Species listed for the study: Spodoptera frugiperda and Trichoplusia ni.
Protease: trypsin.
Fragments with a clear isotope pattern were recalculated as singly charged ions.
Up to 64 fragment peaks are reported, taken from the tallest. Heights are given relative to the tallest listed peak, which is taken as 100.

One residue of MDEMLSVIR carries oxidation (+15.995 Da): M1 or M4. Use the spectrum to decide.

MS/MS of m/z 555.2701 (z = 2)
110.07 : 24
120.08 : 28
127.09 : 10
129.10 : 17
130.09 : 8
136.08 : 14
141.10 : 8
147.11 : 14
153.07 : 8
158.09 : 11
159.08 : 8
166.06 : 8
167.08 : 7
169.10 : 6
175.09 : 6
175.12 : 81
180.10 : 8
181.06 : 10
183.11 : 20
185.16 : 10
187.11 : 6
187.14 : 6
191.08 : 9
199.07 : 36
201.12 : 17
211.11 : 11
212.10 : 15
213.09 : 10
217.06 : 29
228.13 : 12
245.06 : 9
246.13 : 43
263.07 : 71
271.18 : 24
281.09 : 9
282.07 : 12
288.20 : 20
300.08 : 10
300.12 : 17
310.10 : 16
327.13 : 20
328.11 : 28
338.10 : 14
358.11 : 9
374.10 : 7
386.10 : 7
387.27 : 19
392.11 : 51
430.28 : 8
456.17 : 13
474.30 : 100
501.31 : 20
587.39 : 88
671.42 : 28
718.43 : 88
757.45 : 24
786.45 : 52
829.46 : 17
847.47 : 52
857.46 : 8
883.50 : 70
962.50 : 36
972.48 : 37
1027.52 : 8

A fit to b2 at 263.07, y6 at 718.43 and y7 at 847.47 is obtained with M1 and not with M4. With the modification at M1, the peptide reads M(+15.99)DEMLSVIR.

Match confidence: firm, 99%
Peaks accounted for: y4 474.30; y5 587.39; y6 718.43; y1 175.12; b2 263.07; y7 847.47; b3 392.11; b2-CH4SO 199.07; y8 962.50; b3-CH4SO 328.11; y2-NH3 271.18; y2 288.20; int. LS-H2O 183.11; y3 387.27; y7-H2O 829.46; int. LS 201.12; y1-NH3 158.09; b2-H2O 245.06; b3-H2O 374.10; int. SV 187.11; int. SV-H2O 169.10